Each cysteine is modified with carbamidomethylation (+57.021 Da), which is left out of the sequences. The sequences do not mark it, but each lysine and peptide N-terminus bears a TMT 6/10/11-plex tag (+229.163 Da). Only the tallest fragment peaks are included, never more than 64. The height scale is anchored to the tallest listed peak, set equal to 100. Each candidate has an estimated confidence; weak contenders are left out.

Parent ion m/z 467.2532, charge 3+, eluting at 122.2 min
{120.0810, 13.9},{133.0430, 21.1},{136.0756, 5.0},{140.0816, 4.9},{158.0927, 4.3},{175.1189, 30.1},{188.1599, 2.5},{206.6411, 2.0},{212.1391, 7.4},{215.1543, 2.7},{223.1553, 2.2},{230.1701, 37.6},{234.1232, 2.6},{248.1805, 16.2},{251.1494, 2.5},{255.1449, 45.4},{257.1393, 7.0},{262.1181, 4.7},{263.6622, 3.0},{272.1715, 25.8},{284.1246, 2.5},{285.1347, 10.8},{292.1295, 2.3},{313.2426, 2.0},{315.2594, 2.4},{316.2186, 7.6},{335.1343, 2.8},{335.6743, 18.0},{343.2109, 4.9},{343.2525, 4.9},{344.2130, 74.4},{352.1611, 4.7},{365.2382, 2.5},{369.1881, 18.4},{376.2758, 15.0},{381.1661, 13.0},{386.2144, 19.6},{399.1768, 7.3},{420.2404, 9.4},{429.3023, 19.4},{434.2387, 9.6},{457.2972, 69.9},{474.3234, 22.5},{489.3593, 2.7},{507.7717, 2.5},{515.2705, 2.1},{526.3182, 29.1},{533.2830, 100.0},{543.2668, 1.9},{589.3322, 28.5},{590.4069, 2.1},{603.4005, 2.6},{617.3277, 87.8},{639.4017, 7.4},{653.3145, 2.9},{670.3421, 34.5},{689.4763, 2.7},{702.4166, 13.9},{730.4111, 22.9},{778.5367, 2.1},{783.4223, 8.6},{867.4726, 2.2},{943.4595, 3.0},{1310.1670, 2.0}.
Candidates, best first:
1. NLCLHFNPR, probability 99%
Mods: only the fixed ones
Calculated mass: 1398.7393 Da
Intensity explained: 80%
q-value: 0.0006
Source protein: Galectin-1 (LGALS1, P09382)
Taxon: Homo sapiens
Observed mass: 1398.738 Da
Specificity: one end was not made by the enzyme
Order not shown by the fragments: none
Assigned peaks: 533.2830 = y4 | 617.3277 = b3 | 344.2130 = b1 | 457.2972 = b2 | 255.1449 = y2-NH3 | 230.1701 = tag ion | 670.3421 = y5 | 175.1189 = y1 | 589.3322 = a3 | 272.1715 = y2 | 730.4111 = b4 | 133.0430 = immonium C(cam) | 386.2144 = y3 | 429.3023 = a2 | 369.1881 = y3-NH3 | 335.6743 = y5(2+) | 120.0810 = immonium F | 702.4166 = a4 | 285.1347 = int(HF) | 434.2387 = b5(2+) | 783.4223 = y6 | 316.2186 = a1 | 399.1768 = int(HFN) | 257.1393 = int(HF-CO) | 262.1181 = int(FN) | 158.0927 = y1-NH3 | 943.4595 = y7 | 653.3145 = y5-NH3 | 234.1232 = int(FN-CO) | 507.7717 = b6(2+) | 251.1494 = int(LH) | 867.4726 = b5 | 223.1553 = int(LH-CO) | 515.2705 = y4-H2O

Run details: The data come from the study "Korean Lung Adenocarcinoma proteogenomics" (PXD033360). This sample is of Homo sapiens origin. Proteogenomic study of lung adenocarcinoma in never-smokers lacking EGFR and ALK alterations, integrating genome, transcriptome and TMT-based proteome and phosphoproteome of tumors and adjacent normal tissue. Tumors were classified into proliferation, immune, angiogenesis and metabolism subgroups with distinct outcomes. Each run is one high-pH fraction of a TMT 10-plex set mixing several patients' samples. The sample: material: lung tissue; clinical group: never-smoker lung adenocarcinoma without EGFR or ALK alteration; extract: tryptic peptides, high-pH reversed-phase fraction, global proteome; fraction: 14. Digestion was done with trypsin. Fragmentation by HCD; spectra measured on Q Exactive.